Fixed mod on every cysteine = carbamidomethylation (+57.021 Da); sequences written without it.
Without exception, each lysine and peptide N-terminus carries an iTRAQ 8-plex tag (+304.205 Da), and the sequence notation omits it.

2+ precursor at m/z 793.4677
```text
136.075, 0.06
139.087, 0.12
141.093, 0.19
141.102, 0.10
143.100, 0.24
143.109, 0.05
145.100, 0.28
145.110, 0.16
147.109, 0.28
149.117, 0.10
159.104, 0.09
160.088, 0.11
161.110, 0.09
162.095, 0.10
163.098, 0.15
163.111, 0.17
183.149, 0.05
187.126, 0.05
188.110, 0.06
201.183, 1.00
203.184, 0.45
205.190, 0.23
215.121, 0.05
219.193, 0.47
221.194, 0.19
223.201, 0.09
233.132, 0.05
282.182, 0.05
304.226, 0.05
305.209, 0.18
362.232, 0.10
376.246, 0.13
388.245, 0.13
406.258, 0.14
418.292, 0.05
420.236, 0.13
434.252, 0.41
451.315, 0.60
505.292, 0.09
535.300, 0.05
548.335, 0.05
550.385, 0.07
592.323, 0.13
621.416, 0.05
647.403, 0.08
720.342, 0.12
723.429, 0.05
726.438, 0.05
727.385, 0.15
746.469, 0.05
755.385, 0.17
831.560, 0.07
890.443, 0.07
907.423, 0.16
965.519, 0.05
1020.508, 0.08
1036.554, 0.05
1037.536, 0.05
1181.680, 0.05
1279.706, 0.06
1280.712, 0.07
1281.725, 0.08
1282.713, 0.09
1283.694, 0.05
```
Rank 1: ETGYPLAVK
Assignment confidence: 0.99
Alternatives: none in contention
Elemental formula: C59[13C]14H120N16[15N]2O20
Matched intensity: 25%
Cleavages seen: 7 of 8
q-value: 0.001
Organism: Homo sapiens
Residues whose order the peaks leave open: P5-L6
Fragment assignments: y1 = 451.315, b1 = 434.252, tag ion = 305.209, b4 = 755.385, a4 = 727.385, a1 = 406.258, b3 = 592.323, y2 = 550.385, y5 = 831.560, imm(Y) = 136.075, b6 = 965.519, y3 = 621.416, internal PLA = 282.182, b7 = 1036.554, b2 = 535.300

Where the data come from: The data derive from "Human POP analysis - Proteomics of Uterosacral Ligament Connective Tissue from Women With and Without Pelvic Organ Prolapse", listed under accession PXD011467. Origin (species): Homo sapiens. Tissue ground in liquid nitrogen, extracted in SDS/DTT/Tris buffer at 95 °C with sonication, tryptic digestion, iTRAQ labelling, LC-MS/MS on a Q Exactive. Sample conditions: material: uterosacral ligament connective tissue. Protein digestion was performed with trypsin. Acquired on Q Exactive.